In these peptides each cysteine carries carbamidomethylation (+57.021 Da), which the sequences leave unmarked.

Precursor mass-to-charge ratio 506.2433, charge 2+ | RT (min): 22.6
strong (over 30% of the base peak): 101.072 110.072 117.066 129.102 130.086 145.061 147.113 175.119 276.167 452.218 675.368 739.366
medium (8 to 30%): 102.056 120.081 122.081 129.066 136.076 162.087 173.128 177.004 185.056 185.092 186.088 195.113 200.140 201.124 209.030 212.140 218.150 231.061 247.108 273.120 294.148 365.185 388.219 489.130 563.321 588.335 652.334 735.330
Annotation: 147.11 (y1), 294.15 (y2), 365.19 (y3), 452.22 (y4), 652.33 (y6), 739.37 (y7), 145.06 (b2), 273.12 (b3), 129.10 (y1-H2O), 130.09 (y1-NH3), 388.22 (y4-CH4SO), 588.34 (y6-CH4SO), 675.37 (y7-CH4SO), 117.07 (a2), 101.07 (imm. Q)
Putative peptide: SGQSSLSAM[+15.9949]K
Probability: 99%
Calculated monoisotopic mass: 1010.4703 Da
Intensity explained: 54%
Cleavages seen: 7 of 9
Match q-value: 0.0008

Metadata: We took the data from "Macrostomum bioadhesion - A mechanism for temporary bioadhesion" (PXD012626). The analysed material came from Macrostomum lignano. Sample details: strain: DV1. The peptides result from digestion with trypsin. Spectra were recorded on Q Exactive using HCD fragmentation.